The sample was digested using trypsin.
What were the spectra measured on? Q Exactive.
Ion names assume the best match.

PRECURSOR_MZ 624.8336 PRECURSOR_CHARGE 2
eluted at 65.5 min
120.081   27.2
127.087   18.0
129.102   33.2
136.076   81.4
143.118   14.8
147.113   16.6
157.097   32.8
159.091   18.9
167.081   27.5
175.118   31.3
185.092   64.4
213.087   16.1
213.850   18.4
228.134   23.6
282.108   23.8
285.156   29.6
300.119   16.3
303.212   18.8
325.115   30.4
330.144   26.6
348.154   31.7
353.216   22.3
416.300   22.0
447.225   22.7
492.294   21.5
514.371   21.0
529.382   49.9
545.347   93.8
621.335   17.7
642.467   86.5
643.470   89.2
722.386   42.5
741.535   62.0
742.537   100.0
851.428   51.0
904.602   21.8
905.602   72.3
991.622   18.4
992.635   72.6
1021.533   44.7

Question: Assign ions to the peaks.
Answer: {"y7": 851.43, "y9": 1021.53, "y6": 722.39, "y1": 175.12, "b3": 285.16, "immonium F": 120.08, "b2": 228.13, "y4": 492.29, "y5": 621.34}

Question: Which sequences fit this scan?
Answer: LNGLETEGLFR 99%

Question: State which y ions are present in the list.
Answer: y1, y4, y5, y6, y7 and y9.

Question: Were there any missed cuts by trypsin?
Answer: Count: 0.

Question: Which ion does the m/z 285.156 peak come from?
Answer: Ion b3 is the peak at m/z 285.156: the first 3 residues (LNG), charge 1+.